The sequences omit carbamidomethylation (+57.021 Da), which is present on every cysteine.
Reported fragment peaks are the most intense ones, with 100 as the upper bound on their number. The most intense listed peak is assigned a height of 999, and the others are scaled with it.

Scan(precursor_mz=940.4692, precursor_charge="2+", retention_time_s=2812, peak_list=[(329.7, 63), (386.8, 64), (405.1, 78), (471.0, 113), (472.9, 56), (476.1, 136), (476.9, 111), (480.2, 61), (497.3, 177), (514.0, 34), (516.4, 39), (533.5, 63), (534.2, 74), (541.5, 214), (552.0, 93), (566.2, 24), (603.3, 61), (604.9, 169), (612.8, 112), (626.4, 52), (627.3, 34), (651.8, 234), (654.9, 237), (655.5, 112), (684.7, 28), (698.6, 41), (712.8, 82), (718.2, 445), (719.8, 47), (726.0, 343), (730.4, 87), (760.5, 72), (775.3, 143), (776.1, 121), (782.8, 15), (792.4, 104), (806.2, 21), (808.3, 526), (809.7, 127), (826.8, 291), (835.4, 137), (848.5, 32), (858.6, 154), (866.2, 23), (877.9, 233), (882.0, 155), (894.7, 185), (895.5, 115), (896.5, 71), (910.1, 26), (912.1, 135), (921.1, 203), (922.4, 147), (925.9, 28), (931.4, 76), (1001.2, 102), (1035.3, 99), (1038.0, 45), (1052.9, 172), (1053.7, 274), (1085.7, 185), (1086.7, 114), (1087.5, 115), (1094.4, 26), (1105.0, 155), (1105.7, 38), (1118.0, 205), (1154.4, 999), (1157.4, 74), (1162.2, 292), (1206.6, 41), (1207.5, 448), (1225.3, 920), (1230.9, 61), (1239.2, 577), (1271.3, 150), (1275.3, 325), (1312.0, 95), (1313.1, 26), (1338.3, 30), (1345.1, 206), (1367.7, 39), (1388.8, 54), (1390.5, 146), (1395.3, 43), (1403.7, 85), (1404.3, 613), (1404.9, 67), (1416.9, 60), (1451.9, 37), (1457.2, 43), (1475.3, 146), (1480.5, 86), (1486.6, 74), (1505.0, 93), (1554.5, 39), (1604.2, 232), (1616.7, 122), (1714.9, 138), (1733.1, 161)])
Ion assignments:
476.1	y4
604.9	y5 +E
718.2	y6 +I
775.3	y7 +G
1154.4	y10 +TDY
1225.3	y11 +A
1338.3	y12 +L
654.9	b6
1162.2	b11
1275.3	b12 +I
1404.3	b13 +E
1475.3	b14 +A
386.8	y3-H2O
921.1	y8-NH3
514.0	a5
726.0	b7 or y13²⁺
Call: DALELLATDYGIEAEEK - confident, 99%
Modifications: none
Formula: C82H130N18O32
Monoisotopic mass: 1878.9099 Da
Precursor error: +7.4 ppm
Explained intensity: 35%
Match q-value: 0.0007
Protein match: Translation initiation factor IF-2 (infB, A0A2T5IKA0)
Protein positions: 280-296
Organism: Trichococcus patagoniensis
Measured neutral mass: 1878.924 Da

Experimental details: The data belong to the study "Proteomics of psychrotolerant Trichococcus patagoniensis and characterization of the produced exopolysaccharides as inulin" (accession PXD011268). Sample: Trichococcus patagoniensis. Experimental condition: strain: DSM 18806T; material: cells; treatment: growth at 0 °C; extract: French press lysate, in-gel tryptic digest; fraction: gel slice b. Proteolytic enzyme: trypsin. MS instrument: LTQ Orbitrap | fragmentation: CID. Expect fragment mass errors of up to 0.5 m/z.